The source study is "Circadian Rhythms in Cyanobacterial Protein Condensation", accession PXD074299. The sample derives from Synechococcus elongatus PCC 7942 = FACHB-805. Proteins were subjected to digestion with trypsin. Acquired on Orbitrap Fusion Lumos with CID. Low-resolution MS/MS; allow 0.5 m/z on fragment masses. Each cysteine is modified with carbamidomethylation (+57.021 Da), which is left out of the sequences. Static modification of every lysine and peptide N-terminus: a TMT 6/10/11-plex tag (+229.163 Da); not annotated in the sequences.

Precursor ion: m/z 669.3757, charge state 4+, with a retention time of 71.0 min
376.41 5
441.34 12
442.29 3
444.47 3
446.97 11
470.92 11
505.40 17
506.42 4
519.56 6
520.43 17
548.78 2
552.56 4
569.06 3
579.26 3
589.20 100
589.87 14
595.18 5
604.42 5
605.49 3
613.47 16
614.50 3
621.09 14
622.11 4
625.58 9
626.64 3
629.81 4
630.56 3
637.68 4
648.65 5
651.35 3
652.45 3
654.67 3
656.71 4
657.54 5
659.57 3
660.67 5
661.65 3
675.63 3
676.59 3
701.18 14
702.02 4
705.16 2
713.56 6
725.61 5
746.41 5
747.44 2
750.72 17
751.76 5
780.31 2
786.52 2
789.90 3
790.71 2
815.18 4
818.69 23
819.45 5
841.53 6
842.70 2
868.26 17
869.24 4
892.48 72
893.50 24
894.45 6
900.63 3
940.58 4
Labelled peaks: b2 (444.47); y7++ (446.97); b7++ (470.92); b8++ (520.43); b10++ (613.47); y8++ (625.58); y12++ (818.69); b6 (841.53); b6 iso1 (842.70); y13++ (868.26); y7 (892.48); y7 iso1 (893.50)
Candidates:
  TLPN(deam)GQVVGEVTKPETINYR, 0.95
Mods: deamidation on N4; Formula: C113[13C]8H198N28[15N]2O37; Precursor mass error: -0.2 ppm; Cleavages seen: 7 of 19; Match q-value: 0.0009; Neutral mass: 2673.474 Da; Stretches of unproven order: T1-L2, P3-Q6, G9-E10, V11-T12, P14-R20